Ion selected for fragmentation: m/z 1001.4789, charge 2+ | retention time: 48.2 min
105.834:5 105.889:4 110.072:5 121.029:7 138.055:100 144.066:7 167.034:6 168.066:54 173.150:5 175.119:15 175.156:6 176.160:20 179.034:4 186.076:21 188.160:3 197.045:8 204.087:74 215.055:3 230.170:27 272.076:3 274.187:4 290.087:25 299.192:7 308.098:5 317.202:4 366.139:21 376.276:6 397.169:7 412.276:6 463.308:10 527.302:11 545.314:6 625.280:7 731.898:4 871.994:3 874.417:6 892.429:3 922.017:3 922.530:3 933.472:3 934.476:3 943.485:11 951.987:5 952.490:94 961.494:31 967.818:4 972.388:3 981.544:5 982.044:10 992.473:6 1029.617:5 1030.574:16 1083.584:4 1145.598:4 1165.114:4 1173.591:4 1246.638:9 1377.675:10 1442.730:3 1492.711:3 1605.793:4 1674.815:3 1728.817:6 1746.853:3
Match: [TMT6plex]-S[Phospho]LDMTDNTNSQLVVR - 99%
Mods: a TMT 6/10/11-plex tag on the N-terminus and phosphorylation on S1
Calculated monoisotopic mass: 2000.9441 Da
Error: -0.4 ppm
Intensity explained: 30%
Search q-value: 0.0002
Taxon: Mus musculus
Precursor neutral mass: 2000.943 Da
Residues whose order the peaks leave open: N7-V13
Annotated peaks:
| m/z | ion |
|---|---|
| 175.12 | y(1) +R |
| 274.19 | y(2) +V |
| 1030.57 | y(9) |
| 1145.60 | y(10) +D |
| 1246.64 | y(11) +T |
| 1377.68 | y(12) +M |
| 1492.71 | y(13) +D |
| 1605.79 | y(14) +L |
| 397.17 | b(1) +[TMT6plex]-S[Phospho] |
| 625.28 | b(3) +LD |
| 972.39 | b(6) +MTD |
| 412.28 | b(2)-H3PO4 |
| 527.30 | b(3)-H3PO4 |
| 874.42 | b(6)-H3PO4 |
| 952.49 | p-H3PO4++ |
| 992.47 | p-H2O++ |
| 230.17 | cleaved tag |

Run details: Biological source: Mus musculus. Cleavage enzyme: trypsin. MS2 spectra: HCD, acquired on Q Exactive Plus.